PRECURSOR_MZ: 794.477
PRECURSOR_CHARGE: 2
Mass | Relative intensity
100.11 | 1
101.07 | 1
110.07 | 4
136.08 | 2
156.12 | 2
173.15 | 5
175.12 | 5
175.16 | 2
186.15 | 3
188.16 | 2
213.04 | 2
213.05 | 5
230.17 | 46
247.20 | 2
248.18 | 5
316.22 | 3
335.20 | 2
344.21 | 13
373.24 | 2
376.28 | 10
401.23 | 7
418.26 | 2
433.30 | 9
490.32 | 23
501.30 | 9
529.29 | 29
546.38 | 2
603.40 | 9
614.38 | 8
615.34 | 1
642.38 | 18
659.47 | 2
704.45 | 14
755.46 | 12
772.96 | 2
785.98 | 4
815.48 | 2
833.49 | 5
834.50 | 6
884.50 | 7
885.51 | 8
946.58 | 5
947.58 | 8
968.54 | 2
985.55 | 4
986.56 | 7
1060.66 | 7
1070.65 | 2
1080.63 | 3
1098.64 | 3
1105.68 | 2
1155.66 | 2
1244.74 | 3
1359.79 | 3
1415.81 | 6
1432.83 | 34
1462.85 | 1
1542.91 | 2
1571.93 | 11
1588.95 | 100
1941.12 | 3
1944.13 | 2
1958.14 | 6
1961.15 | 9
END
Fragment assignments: y1 376.28, y2 433.30, y3 490.32, y4 603.40, y5 704.45, y6 833.49, y7 946.58, y10 1244.74, b1 344.21, b2 401.23, b3 529.29, b4 642.38, b5 755.46, b6 884.50, b7 985.55, b8 1098.64, b9 1155.66, y6-18 815.48, b8-18 1080.63, a1 316.22, a2 373.24, a3 501.30, a4 614.38, a8 1070.65, Imm-Q 101.07, tag ion 230.17
Assignment: (+229.16)-NGQILETIGGK(+229.16) (confidence 99%)
Modifications: a TMT 6/10/11-plex tag on the N-terminus and a TMT 6/10/11-plex tag on K11
Molecular formula: C64[13C]8H124N16[15N]2O21
Theoretical neutral mass: 1586.9398 Da
Matched intensity: 48%
Bonds covered: 10 of 10
Species: Homo sapiens
Neutral mass: 1586.939 Da
Specificity: one end was not made by the enzyme
Order not fixed by the main ion series: none

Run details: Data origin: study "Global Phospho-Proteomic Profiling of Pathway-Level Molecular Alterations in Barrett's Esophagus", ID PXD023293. The sample is from Homo sapiens. Sample conditions: material: esophageal biopsy; multiplexed: Barrett's esophagus, paired adjacent normal and non-Barrett's control biopsies. The protein sample was treated with trypsin for digestion. Run on Q Exactive HF-X. These are deconvoluted peaks, so an ion of higher charge, the precursor included, can appear at its 1+ m/z.